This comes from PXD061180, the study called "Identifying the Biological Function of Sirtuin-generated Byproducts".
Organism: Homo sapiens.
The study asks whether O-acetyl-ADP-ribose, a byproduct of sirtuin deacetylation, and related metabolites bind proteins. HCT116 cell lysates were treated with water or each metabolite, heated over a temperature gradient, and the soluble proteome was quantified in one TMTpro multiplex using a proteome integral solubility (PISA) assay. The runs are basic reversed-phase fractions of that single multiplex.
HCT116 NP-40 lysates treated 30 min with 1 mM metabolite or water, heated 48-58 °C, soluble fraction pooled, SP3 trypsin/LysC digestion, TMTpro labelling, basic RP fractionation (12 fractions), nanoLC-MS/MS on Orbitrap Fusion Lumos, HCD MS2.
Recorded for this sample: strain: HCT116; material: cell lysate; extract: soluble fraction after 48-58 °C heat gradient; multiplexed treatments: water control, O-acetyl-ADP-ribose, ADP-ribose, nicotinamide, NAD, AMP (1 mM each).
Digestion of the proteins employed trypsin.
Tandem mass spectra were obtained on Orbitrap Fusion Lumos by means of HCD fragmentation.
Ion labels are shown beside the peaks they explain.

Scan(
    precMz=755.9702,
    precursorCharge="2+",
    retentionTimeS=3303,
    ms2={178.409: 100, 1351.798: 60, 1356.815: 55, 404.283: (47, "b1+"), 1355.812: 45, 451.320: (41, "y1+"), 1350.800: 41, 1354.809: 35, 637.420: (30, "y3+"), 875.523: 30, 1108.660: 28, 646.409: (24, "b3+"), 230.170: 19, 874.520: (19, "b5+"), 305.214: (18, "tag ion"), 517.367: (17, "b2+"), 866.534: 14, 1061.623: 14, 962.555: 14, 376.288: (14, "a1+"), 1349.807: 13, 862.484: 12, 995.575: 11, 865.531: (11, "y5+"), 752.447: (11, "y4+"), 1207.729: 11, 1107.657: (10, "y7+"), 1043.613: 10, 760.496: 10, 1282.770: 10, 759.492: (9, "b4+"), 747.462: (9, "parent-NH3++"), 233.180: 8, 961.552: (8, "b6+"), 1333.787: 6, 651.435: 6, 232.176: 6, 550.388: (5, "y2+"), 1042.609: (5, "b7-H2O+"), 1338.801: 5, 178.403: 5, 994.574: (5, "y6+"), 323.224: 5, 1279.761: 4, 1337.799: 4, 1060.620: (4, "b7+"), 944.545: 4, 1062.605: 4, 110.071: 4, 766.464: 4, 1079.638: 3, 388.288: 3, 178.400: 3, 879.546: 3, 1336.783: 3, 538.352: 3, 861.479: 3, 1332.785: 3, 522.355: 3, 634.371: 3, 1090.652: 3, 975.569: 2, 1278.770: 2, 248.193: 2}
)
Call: [TMTpro]-VLELDSVK[TMTpro], confident
Modified residues: a TMTpro tag on the N-terminus and a TMTpro tag on K8; Molecular formula: C56[13C]14H121N11[15N]4O20; Mass error: -0.3 ppm; Intensity explained: 31%; Bonds covered: 7 of 7; Protein's organism: Homo sapiens; Observed mass: 1509.926 Da; Stretches of unproven order: none
Further peaks fit a co-eluting peptide: [TMTpro]-ESILDLSK[TMTpro] (2+, m/z 756.96): y2+ 538.352; b3+ 634.371; y3+ 651.435; y4+ 766.464; b5+ 862.484; y5+ 879.546; b6+ 975.569; b7+ 1062.605